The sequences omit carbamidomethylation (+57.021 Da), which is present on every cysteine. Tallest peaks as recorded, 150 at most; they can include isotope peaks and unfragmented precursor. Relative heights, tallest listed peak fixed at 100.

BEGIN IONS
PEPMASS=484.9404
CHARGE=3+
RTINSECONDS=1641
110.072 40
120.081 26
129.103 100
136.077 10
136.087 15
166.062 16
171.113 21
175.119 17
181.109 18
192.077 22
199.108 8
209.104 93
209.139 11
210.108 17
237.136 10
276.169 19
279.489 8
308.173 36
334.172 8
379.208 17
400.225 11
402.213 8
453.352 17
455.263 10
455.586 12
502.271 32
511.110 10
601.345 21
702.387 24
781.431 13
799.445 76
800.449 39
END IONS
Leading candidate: AHVAFKPTVAQQR - confident, 99%
Molecular formula: C65H105N21O17; Monoisotopic mass: 1451.7997 Da; Mass error: -0.2 ppm; Explained intensity: 71%; Backbone bonds with an ion: 8 of 12; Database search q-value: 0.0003
Fragment annotation: 209.104 (b2) | 799.445 (y7) | 110.072 (imm(H)) | 800.449 (y7 isotope) | 308.173 (b3) | 502.271 (y4) | 120.081 (imm(F)) | 702.387 (y6) | 601.345 (y5) | 171.113 (internal-VA) | 276.169 (internal-FK) | 181.109 (a2) | 175.119 (y1) | 210.108 (b2 isotope) | 379.208 (b4) | 781.431 (y7-H2O) | 209.139 (internal-HV-CO) | 400.225 (y7^2) | 237.136 (internal-HV) | 455.263 (y8-H2O^2) | 199.108 (internal-PT)

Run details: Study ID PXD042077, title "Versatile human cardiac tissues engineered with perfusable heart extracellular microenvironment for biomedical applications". The biological material was derived from Sus scrofa domesticus. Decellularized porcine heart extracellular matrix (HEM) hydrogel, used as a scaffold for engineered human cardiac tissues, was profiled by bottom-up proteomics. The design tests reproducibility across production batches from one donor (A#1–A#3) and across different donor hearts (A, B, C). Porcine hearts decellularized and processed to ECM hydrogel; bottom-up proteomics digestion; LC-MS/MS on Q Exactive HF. The sample: material: decellularized heart extracellular matrix hydrogel. Protease: trypsin. The instrument was Q Exactive HF, and the fragmentation method was HCD.